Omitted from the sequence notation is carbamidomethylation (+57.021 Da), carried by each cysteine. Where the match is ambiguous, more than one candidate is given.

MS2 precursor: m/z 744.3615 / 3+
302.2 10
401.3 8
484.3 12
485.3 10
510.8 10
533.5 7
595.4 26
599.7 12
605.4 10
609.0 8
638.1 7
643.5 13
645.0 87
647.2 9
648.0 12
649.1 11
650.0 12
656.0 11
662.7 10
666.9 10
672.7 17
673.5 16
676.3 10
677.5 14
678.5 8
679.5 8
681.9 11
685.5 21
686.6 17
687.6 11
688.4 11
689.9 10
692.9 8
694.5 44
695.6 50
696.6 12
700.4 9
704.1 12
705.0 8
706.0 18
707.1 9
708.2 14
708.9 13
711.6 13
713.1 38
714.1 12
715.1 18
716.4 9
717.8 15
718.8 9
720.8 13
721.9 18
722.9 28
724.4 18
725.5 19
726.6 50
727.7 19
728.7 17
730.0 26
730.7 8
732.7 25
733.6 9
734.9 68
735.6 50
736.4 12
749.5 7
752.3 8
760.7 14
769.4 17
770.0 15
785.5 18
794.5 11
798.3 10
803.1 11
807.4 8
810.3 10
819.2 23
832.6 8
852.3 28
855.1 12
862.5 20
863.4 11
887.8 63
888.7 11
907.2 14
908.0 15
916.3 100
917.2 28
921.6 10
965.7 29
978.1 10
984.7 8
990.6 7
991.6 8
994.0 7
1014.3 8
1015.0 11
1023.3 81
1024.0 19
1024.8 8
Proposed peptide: SVDVGGEEPKDQGAISESELGK - very strong
PTMs: none
Chemical formula: C92H151N25O39
Error: +1.2 ppm
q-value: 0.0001
Precursor neutral mass: 2230.063 Da
Residues the ladder does not order: S1-V2, G6-E7, P9-Q12, S16-E17, S18-K22
Peak identities:
| m/z | ion |
|---|---|
| 302.2 | b3 |
| 401.3 | b4 |
| 533.5 | y5 |
| 650.0 | b13²⁺ |
| 685.5 | b14²⁺ |
| 730.0 | y14²⁺ |
| 749.5 | y7 |
| 785.5 | b16²⁺ or y15-H2O²⁺ |
| 794.5 | y15²⁺ |
| 862.5 | y8 |
| 863.4 | y8 M+1 |
| 887.8 | y17²⁺ |
| 916.3 | y18²⁺ |
| 965.7 | y19²⁺ |
| 990.6 | y10 |
| 1023.3 | y20²⁺ |

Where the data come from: Sample organism: Rattus norvegicus. The sample: material: neonatal rat cardiomyocytes, membrane protein fraction. Digestion of the proteins employed trypsin. MS/MS acquired on Orbitrap Fusion Lumos. Fragment tolerance: 0.5 m/z.